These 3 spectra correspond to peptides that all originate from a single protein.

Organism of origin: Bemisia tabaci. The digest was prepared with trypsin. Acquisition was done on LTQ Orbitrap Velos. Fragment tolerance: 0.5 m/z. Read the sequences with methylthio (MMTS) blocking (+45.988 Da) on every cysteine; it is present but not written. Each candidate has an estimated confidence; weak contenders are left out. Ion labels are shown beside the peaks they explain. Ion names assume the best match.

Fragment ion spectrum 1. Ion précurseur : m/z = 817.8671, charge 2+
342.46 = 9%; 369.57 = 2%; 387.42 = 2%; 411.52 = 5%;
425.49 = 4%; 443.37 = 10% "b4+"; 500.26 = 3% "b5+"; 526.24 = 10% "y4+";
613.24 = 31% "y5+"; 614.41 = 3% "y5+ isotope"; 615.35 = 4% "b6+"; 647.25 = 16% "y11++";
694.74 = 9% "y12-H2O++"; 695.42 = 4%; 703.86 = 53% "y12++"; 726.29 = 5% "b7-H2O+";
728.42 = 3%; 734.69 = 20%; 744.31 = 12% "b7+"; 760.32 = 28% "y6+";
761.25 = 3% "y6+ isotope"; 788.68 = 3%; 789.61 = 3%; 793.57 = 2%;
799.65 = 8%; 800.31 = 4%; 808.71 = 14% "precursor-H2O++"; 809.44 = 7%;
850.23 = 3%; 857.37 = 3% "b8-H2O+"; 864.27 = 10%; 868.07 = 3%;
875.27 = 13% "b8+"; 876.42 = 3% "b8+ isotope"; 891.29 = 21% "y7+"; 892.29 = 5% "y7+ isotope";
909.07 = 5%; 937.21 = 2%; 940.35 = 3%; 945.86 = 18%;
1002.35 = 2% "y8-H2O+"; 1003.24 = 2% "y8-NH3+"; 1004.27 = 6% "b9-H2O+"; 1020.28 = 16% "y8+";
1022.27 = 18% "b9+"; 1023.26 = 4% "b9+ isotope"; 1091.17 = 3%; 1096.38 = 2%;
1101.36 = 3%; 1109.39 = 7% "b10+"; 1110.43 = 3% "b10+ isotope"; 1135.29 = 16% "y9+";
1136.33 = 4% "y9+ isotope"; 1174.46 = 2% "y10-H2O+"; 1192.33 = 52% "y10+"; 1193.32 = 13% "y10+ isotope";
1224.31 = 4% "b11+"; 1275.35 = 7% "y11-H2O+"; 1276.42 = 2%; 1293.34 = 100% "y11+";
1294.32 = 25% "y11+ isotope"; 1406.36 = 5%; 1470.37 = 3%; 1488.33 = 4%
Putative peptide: DLITGDEMFSDTYK 0.99

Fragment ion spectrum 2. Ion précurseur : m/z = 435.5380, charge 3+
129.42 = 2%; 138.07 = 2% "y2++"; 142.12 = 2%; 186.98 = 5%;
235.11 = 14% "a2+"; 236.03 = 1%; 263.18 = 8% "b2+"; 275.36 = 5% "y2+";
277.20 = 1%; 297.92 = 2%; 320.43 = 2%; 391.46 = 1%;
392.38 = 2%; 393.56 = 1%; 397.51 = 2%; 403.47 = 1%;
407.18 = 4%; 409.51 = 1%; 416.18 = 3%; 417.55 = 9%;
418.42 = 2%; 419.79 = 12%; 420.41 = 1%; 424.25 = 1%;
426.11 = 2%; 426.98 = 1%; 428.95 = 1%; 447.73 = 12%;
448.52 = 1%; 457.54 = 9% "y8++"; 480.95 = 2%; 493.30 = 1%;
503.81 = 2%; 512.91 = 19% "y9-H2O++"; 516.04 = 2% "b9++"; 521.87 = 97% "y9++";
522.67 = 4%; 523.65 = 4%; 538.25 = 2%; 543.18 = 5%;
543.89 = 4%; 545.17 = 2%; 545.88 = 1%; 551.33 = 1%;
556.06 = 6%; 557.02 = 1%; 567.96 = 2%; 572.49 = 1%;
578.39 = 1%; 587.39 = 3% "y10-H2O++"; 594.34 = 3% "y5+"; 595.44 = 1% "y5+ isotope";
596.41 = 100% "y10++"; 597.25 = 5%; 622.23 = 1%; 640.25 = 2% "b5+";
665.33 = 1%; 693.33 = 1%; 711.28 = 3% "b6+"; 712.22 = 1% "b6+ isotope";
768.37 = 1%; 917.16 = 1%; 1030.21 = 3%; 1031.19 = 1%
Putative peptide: LCETFAFGDKK 0.99

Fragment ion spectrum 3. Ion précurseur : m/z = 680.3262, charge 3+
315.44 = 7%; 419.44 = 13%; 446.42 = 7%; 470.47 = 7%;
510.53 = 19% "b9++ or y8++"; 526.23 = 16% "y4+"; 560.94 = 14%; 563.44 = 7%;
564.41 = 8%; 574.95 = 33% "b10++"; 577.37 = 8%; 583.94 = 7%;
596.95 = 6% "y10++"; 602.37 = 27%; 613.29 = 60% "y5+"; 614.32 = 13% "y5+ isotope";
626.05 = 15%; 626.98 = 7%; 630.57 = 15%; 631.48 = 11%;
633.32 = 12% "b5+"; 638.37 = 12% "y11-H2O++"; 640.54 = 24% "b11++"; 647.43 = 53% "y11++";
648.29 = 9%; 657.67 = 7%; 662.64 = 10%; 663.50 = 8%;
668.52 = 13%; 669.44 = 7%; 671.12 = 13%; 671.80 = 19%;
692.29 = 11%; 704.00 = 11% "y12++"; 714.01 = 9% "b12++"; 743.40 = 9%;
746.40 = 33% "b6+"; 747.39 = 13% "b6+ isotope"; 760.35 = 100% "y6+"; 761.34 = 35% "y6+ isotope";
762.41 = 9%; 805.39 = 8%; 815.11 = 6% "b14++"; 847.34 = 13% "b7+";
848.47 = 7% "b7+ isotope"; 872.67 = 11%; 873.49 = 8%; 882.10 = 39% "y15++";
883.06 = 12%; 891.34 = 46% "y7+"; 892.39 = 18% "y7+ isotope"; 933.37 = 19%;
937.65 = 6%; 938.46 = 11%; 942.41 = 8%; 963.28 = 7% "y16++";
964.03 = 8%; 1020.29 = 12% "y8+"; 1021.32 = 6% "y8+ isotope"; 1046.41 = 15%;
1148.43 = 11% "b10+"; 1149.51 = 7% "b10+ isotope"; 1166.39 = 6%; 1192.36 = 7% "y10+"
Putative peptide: IYKDLITGDEMFSDTYK 0.99

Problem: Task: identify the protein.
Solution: Translationally-controlled tumor protein homolog (BEMITA_LOCUS11812, A0A9P0F8A6).

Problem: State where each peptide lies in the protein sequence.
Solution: IYKDLITGDEMFSDTYK (3-19), DLITGDEMFSDTYK (6-19), LCETFAFGDKK (74-84).

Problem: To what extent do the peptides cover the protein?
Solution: Of the 172 residues in the protein, the peptides cover 28, or 16%.